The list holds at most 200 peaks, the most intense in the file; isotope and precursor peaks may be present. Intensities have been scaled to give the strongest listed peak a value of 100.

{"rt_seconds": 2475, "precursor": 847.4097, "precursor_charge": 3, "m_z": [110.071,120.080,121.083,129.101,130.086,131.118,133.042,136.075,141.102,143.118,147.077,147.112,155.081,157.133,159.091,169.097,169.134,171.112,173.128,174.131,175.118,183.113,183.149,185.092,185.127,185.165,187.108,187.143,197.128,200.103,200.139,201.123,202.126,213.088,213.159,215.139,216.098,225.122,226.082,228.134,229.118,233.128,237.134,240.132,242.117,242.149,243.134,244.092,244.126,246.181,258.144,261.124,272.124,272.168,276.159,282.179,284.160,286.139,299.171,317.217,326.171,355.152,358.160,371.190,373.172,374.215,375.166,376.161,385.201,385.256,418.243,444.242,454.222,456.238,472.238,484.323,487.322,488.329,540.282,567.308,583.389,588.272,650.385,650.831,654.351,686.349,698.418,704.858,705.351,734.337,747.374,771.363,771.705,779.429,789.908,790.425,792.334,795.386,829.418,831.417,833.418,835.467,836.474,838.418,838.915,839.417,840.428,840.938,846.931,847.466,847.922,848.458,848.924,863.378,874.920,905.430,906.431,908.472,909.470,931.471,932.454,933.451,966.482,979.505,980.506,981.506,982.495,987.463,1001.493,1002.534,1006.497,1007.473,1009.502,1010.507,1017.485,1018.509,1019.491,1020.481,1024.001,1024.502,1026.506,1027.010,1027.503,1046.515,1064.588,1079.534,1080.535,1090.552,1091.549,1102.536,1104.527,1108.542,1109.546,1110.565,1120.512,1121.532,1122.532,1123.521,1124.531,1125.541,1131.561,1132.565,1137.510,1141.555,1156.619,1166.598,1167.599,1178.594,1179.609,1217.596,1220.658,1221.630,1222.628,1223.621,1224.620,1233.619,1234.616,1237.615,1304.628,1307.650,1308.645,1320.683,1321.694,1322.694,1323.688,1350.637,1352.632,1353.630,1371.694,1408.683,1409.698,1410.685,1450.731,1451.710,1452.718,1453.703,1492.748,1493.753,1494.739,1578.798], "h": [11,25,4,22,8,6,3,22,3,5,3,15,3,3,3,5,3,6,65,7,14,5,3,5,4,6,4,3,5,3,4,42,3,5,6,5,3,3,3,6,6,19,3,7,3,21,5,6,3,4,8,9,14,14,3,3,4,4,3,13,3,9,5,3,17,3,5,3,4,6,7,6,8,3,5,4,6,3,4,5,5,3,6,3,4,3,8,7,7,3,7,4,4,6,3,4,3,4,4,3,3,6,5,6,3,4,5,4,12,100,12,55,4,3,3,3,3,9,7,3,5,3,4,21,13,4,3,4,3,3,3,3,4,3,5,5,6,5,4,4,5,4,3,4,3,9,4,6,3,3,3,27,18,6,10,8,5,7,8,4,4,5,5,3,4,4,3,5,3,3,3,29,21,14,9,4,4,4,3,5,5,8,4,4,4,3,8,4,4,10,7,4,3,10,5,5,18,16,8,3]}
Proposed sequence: LDPYNEETGITEDDIHDVVLPR
Certainty: 0.99
Modified residues: none | Elemental formula: C110H170N28O41 | Theoretical neutral mass: 2539.2078 Da | Precursor mass error: -0.2 ppm | Cleavages seen: 15 of 21 | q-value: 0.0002 | Neutral mass: 2539.207 Da | Order taken from the database: L1-D2, N5-E7, G9-I10, D13-I15
What each peak is: 110.071 [imm(H)], 136.075 [imm(Y)], 175.118 [y1], 201.123 [a2], 202.126 [a2 M+1], 229.118 [b2], 272.168 [y2], 326.171 [b3], 375.166 [PYN internal], 385.256 [y3], 418.243 [y7(2+)], 484.323 [y4], 583.389 [y5], 698.418 [y6], 704.858 [y12(2+)], 789.908 [y14(2+)], 831.417 [y15-18(2+)], 835.467 [y7], 836.474 [y7 M+1], 840.428 [y15(2+)], 1017.485 [y18-18(2+)], 1026.506 [y18(2+)], 1027.010 [y18(2+) M+1], 1027.503 [y18(2+) M+2], 1178.594 [y10], 1307.650 [y11], 1308.645 [y11 M+1], 1408.683 [y12], 1409.698 [y12 M+1], 1578.798 [y14]

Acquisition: The sample: organism: human gut metagenome; material: feces (ex vivo cultured gut microbiota). Protease used: trypsin. Acquisition: HCD on Orbitrap Exploris 480.